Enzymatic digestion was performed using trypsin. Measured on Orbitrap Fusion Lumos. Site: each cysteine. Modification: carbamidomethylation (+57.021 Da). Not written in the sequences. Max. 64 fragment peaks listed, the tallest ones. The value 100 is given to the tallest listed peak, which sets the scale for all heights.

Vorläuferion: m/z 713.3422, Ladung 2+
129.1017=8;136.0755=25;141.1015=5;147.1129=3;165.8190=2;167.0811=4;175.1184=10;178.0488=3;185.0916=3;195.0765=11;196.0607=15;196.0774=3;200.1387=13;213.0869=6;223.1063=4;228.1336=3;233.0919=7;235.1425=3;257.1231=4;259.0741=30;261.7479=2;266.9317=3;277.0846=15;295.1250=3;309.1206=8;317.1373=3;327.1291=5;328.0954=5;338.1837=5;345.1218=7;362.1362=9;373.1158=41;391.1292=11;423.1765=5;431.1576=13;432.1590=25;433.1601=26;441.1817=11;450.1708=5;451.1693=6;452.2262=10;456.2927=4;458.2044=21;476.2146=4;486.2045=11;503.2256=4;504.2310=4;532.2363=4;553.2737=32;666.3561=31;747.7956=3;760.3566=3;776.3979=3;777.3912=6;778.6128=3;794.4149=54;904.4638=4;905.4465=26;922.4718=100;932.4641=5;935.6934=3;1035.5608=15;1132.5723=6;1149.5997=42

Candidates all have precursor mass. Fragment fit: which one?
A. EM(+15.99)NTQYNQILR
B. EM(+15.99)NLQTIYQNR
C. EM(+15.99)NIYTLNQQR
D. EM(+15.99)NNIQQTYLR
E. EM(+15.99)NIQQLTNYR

EM(+15.99)NIQQLTNYR, option E.

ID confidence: 99%
Matched peaks:
mz,ion
136.0755,Y immonium
175.1184,y1
200.1387,int. NI-CO
213.0869,b2-CH4SO
228.1336,int. NI
257.1231,int. QQ
259.0741,b2-H2O
277.0846,b2
327.1291,b3-CH4SO
338.1837,y2
373.1158,b3-H2O
391.1292,b3
452.2262,y3
486.2045,b4-H2O
503.2256,int. M(+15.99)NIQ
553.2737,y4
666.3561,y5
776.3979,y6-H2O
777.3912,y6-NH3
794.4149,y6
904.4638,y7-H2O
905.4465,y7-NH3
922.4718,y7
1035.5608,y8
1132.5723,y9-NH3
1149.5997,y9